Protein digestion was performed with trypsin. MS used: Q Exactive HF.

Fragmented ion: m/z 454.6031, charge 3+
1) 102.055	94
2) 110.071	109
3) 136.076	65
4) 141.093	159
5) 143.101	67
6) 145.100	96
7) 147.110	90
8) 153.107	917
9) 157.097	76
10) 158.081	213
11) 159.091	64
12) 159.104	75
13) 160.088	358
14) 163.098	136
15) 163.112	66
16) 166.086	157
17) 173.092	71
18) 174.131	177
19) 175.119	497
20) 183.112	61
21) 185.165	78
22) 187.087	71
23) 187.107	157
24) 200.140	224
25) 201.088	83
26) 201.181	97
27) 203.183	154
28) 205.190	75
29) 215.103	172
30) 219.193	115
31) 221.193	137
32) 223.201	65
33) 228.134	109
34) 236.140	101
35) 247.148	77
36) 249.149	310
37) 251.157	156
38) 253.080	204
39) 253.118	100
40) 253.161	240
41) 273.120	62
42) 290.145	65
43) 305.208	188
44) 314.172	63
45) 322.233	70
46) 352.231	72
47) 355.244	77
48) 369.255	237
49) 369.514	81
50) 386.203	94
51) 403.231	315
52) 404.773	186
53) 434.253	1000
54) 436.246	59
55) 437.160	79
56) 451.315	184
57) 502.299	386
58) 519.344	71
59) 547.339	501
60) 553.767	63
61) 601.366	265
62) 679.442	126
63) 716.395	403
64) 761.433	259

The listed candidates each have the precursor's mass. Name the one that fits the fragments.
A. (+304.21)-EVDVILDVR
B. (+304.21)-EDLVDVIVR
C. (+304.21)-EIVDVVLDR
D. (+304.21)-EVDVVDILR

The peptide is (+304.21)-EIVDVVLDR (C).

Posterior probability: 99%
Fragment annotation:
ion	m/z
y1	175.119
y2	290.145
y3	403.231
y4	502.299
y5	601.366
y6	716.395
b1	434.253
b2	547.339
b4	761.433
y2-NH3	273.120
y3-NH3	386.203
a2	519.344
int. VDV	314.172
imm(E)	102.055